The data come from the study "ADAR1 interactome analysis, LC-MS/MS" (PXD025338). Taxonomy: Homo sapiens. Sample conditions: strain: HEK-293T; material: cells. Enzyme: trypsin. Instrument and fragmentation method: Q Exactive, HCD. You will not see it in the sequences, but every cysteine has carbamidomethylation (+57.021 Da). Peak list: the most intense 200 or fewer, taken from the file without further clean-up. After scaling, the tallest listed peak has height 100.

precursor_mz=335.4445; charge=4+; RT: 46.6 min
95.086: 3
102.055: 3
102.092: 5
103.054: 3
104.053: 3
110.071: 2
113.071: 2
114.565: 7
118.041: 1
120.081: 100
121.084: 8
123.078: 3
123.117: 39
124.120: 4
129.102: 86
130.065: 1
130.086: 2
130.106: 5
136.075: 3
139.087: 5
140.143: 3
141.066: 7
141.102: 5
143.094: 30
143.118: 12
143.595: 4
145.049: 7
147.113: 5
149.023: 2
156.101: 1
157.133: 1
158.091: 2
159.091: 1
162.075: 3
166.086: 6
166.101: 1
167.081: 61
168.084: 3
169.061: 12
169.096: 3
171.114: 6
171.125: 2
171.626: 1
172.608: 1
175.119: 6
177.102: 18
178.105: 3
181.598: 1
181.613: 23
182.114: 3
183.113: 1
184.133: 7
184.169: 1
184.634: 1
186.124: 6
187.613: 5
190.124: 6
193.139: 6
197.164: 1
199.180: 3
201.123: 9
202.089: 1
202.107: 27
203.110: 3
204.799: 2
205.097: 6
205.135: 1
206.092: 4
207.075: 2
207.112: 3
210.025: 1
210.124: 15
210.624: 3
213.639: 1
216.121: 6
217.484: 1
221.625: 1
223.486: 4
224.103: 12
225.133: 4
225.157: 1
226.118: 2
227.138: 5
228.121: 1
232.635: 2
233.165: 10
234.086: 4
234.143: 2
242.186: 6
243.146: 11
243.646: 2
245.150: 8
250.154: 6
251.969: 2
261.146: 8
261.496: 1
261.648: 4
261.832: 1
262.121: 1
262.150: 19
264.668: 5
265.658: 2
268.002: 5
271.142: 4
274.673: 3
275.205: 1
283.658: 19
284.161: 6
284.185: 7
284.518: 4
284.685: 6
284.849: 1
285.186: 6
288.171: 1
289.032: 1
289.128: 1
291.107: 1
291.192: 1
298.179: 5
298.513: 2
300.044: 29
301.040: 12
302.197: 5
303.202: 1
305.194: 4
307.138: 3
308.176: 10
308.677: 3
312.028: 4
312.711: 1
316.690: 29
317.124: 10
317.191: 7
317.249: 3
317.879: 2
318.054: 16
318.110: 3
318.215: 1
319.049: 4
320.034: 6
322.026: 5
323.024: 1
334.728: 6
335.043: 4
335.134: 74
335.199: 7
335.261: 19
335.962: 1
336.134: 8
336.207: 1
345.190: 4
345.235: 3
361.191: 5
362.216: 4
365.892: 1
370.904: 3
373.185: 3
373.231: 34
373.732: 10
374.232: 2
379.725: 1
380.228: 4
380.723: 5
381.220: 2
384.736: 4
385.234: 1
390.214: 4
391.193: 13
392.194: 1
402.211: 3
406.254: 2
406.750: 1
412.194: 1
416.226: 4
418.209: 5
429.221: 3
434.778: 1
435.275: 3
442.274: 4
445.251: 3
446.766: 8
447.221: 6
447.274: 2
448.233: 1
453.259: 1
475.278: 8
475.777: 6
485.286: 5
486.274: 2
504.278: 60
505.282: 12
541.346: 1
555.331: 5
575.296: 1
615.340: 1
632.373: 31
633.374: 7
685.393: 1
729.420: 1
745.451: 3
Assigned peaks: 175.119 [y1], 262.150 [y2], 391.193 [y3], 504.278 [y4], 632.373 [y5], 316.690 [y5^2], 745.451 [y6], 373.231 [y6^2], 446.766 [y7^2], 298.179 [y7^3], 475.278 [y8^2], 186.124 [b2], 243.146 [b3], 390.214 [b4], 158.091 [y1-NH3], 615.340 [y5-NH3], 308.176 [y5-NH3^2], 169.096 [b2-NH3], 225.133 [b3-H2O], 226.118 [b3-NH3], 113.071 [b3-H2O^2], 373.185 [b4-NH3], 429.221 [b5-H2O], 345.190 [b7-H2O^2], 362.216 [a4], 262.121 [internal-GFG], 102.055 [immonium E], 120.081 [immonium F], 121.084 [immonium F iso1], 298.513 [y7^3 iso1], 308.677 [y5-NH3^2 iso1], 317.191 [y5^2 iso1], 373.732 [y6^2 iso1], 374.232 [y6^2 iso2], 392.194 [y3 iso1], 475.777 [y8^2 iso1], 505.282 [y4 iso1], 633.374 [y5 iso1]
Suggested sequence: GKGFGFIKLESR
Confidence: 0.99
Modified residues: none
Elemental formula: C62H99N17O16
Monoisotopic mass: 1337.7456 Da
Explained intensity: 31%
Bonds covered: 10 of 11
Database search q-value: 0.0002
Neutral mass: 1337.749 Da